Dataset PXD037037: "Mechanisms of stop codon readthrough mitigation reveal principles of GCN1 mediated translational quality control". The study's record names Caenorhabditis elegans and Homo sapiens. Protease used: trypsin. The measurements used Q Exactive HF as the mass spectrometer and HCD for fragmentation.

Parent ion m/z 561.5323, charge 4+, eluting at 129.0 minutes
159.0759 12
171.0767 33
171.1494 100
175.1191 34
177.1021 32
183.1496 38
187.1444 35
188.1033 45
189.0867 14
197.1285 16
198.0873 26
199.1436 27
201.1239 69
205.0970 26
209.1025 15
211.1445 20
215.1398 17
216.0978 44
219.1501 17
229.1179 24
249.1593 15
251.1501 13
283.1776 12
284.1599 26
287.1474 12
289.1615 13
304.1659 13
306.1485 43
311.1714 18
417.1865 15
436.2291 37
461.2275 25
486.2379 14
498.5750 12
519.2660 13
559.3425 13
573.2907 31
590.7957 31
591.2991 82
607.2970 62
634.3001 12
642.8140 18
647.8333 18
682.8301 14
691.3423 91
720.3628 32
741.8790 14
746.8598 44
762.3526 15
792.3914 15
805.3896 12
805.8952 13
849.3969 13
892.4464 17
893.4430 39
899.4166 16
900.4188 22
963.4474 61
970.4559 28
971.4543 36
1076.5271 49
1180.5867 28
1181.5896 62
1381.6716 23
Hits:
  NTLTGFVEPAHLNEFHFNR: 99%
Elemental formula: C102H147N29O29; Error: +3.6 ppm; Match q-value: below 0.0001
Interpreted peaks:
- y1, 175.1191
- y2, 289.1615
- y3, 436.2291
- y4, 573.2907
- y4^2, 287.1474
- y5, 720.3628
- y6, 849.3969
- y7, 963.4474
- y8, 1076.5271
- y9^2, 607.2970
- y10^2, 642.8140
- y11, 1381.6716
- y11^2, 691.3423
- y11^3, 461.2275
- y13^2, 805.3896
- b2, 216.0978
- y10-NH3^2, 634.3001
- y11-NH3^2, 682.8301
- y12-H2O^2, 746.8598
- b2-H2O, 198.0873
- b3-H2O, 311.1714
- a2, 188.1033
- int. GFV, 304.1659
- y13^2 M+1, 805.8952